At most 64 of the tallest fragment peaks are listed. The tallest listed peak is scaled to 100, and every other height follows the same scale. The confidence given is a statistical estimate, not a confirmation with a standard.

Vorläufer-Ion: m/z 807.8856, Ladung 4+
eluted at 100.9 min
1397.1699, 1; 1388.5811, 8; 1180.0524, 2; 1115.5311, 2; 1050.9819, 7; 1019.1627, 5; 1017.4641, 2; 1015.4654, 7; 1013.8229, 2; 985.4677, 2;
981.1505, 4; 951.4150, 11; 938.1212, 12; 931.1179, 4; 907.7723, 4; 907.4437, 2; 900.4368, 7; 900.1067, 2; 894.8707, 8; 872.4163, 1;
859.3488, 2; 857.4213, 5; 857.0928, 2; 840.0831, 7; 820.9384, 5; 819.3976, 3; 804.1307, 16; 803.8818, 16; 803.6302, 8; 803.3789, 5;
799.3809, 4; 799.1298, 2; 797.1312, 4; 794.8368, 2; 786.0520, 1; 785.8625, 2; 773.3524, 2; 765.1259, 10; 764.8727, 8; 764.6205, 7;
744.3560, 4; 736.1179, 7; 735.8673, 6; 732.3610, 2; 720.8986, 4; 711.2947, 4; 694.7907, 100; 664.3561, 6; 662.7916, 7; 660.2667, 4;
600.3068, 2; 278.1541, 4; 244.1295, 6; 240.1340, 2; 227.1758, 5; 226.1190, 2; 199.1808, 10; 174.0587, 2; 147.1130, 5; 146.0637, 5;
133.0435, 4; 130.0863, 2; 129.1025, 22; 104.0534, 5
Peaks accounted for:
m/z 147.1130: y1 +K
m/z 278.1541: y2 +M
m/z 711.2947: y6
m/z 794.8368: y13(2+)
m/z 859.3488: y14(2+) +E
m/z 894.8707: y15(2+) +A
m/z 951.4150: y16(2+) +L
m/z 1015.4654: y17(2+) +K
m/z 1050.9819: y18(2+) +A
m/z 819.3976: y21(3+) +VQK
m/z 857.0928: y22(3+) +L
m/z 900.1067: y23(3+) +E
m/z 938.1212: y24(3+) +N
m/z 735.8673: y25(4+) +K
m/z 1019.1627: y26(3+) +D
m/z 764.6205: y26(4+)
m/z 174.0587: b1 +[Acetyl]-M
m/z 660.2667: b5
m/z 773.3524: b6 +L
m/z 872.4163: b7 +V
m/z 600.3068: b10(2+) +QKA
m/z 664.3561: b11(2+) +K
m/z 720.8986: b12(2+) +L
m/z 820.9384: b14(2+) +AE
m/z 840.0831: b21(3+)
m/z 907.4437: b23(3+) +MA
m/z 931.1179: b24(3+) +A
m/z 129.1025: y1-18
m/z 130.0863: y1-17
m/z 146.0637: a1
m/z 803.3789: p-18(4+)
m/z 803.6302: p-17(4+)
m/z 104.0534: Imm-M
m/z 133.0435: Imm-C(cam)
m/z 736.1179: y25(4+) iso1
m/z 764.8727: y26(4+) iso1
m/z 765.1259: y26(4+) iso2
m/z 803.8818: p-17(4+) iso1
m/z 804.1307: p-17(4+) iso2
m/z 900.4368: y23(3+) iso1
m/z 907.7723: b23(3+) iso1
Proposed peptides: {"[Acetyl]-MDKNELVQKAKLAEQAERYDDMAAC[Carbamidomethyl]MK": "secure, 99%"}
Molecular formula: C134H222N38O46S4; Theoretical neutral mass: 3227.5083 Da; Mass error: +1.5 ppm; Matched intensity: 58%; Bonds covered: 18 of 26; From protein: 14-3-3 protein zeta/delta (YWHAZ, P63104); Position in protein: 1-27; Taxon: Homo sapiens

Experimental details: Source organism: Homo sapiens. The sample: strain: K562; material: cytoplasmic fraction; extract: total protein; method: nanoLC-MS/MS Q Exactive Plus, data-dependent. Proteins were digested with trypsin. The technique used to fragment the peptides was HCD.